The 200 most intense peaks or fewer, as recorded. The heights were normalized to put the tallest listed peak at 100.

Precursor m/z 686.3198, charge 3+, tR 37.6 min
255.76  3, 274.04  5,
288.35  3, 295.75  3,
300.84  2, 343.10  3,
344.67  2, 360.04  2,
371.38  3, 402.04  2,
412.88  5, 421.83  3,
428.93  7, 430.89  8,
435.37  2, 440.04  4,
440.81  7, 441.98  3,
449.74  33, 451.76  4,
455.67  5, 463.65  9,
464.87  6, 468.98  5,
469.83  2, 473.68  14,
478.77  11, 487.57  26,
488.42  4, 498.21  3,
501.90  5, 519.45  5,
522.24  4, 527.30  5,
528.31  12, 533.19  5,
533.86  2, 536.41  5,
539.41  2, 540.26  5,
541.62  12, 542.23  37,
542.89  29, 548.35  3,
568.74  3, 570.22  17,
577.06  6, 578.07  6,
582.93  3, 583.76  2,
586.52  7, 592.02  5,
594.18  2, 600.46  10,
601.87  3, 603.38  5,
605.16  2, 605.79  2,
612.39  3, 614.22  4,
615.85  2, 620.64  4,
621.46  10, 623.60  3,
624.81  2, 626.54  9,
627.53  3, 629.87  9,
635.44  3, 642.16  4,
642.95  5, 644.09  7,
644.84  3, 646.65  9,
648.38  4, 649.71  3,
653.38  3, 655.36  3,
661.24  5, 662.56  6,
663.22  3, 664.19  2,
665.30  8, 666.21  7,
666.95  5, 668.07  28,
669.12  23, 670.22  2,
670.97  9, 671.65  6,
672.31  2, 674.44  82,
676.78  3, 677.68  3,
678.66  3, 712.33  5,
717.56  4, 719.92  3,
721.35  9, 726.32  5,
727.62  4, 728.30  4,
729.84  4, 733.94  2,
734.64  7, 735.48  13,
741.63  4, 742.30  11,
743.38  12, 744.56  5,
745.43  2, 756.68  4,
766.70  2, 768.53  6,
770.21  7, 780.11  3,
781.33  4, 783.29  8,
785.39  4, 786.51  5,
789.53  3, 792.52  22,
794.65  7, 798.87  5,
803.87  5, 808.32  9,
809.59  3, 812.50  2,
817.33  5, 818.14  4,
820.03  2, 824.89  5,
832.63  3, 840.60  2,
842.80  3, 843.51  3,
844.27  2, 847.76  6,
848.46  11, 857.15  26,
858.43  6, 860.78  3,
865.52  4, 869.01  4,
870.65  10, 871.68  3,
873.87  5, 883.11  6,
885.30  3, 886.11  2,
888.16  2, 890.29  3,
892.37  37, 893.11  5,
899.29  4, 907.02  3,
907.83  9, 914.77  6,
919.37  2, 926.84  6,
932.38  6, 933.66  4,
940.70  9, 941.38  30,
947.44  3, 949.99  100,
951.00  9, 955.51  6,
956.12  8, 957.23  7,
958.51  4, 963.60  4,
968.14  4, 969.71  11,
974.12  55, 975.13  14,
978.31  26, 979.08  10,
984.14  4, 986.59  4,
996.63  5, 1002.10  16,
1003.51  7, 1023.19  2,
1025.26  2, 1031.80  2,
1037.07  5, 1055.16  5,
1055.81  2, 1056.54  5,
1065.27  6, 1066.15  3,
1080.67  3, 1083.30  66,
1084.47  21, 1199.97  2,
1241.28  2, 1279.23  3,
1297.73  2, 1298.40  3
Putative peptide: TGDAEMHTMPTS(+27.99)TVFYLK (prob. 0.40); or TGDAEMHTMPT(+27.99)STVFYLK (prob. 0.25); or TGDAEMHTMPTST(+27.99)VFYLK (prob. 0.20)
The fragments leave the site open.
Source protein: Oligopeptide transport system substrate-binding protein (C8U37_10833, A0A2T5IKW5) | Organism: Trichococcus patagoniensis | Measured neutral mass: 2055.938 Da
Assignments (top candidate): 478.77 -> b9-H2O++ or y12-H2O+++ | 487.57 -> b9++ | 542.23 -> y9++ | 570.22 -> y4 | 770.21 -> y6 | 783.29 -> y13-H2O++ | 792.52 -> y13++ | 857.15 -> y14++ | 885.30 -> y7 | 886.11 -> y7 iso1 | 892.37 -> y15++ | 940.70 -> y16-H2O++ | 949.99 -> y16++ | 974.12 -> b9 | 975.13 -> b9 iso1 | 978.31 -> y17++ | 1083.30 -> y9 | 1084.47 -> y9 iso1

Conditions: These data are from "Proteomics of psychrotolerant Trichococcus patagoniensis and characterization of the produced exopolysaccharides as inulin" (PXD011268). The origin of the sample is Trichococcus patagoniensis. The sample: strain: DSM 18806T; material: cells; treatment: growth at 30 °C; extract: French press lysate, in-gel tryptic digest; fraction: gel slice a. Digestion enzyme: trypsin. Measured on LTQ Orbitrap (CID). MS2 resolution: low (0.5 m/z tolerance).